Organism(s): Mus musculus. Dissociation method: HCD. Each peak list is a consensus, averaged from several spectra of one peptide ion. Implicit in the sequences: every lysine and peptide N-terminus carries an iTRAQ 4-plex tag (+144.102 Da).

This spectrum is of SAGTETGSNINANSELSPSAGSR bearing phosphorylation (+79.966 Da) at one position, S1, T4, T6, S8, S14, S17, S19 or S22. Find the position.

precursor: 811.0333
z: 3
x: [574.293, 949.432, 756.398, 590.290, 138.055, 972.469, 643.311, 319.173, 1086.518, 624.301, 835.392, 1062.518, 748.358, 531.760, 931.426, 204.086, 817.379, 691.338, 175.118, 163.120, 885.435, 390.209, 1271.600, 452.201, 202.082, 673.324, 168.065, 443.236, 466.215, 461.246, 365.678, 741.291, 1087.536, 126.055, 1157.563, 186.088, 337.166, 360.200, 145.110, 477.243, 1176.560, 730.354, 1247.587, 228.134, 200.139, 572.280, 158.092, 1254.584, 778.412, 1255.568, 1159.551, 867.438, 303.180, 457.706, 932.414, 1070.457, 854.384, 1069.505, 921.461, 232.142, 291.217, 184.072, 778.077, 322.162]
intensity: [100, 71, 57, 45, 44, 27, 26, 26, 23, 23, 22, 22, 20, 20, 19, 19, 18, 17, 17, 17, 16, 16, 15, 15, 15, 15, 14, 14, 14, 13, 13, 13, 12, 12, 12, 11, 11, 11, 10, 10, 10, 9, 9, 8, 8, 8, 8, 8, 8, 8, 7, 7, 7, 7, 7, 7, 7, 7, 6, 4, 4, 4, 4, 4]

When tested against y5 at 477.243 and y6 at 574.293, the placement at S17 holds and the placement at S19 does not. Supporting ion data: y7 at 741.291 and y8 at 854.384. Fit: S17, not S14. Agreement with y3 at 319.173, y4 at 390.209 and y6 at 574.293 is found for S17 but not for S22. The site turns out to be S17: SAGTETGSNINANSELS(+79.97)PSAGSR.

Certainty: 0.99
Identified fragments: 175.118: y1 | 319.173: y3 | 390.209: y4 | 477.243: y5 | 574.293: y6 | 741.291: y7 | 854.384: y8 | 1070.457: y10 | 232.142: b1 | 303.180: b2 | 360.200: b3 | 461.246: b4 | 590.290: b5 | 691.338: b6 | 748.358: b7 | 835.392: b8 | 949.432: b9 | 1062.518: b10 | 1176.560: b11 | 1247.587: b12 | 158.092: y1-NH3 | 643.311: y7-H3PO4 | 322.162: y7-H3PO4^2+ | 756.398: y8-H3PO4 | 885.435: y9-H3PO4 | 972.469: y10-H3PO4 | 1086.518: y11-H3PO4 | 1157.563: y12-H3PO4 | 1271.600: y13-H3PO4 | 443.236: b4-H2O | 572.280: b5-H2O | 673.324: b6-H2O | 730.354: b7-H2O | 817.379: b8-H2O | 931.426: b9-H2O | 932.414: b9-NH3 | 184.072: int(SN-H2O) | 186.088: int(NA) | 200.139: int(NI-CO) | 202.082: int(SN) | 228.134: int(NI) | 145.110: whole tag | 1087.536: y11-H3PO4 13C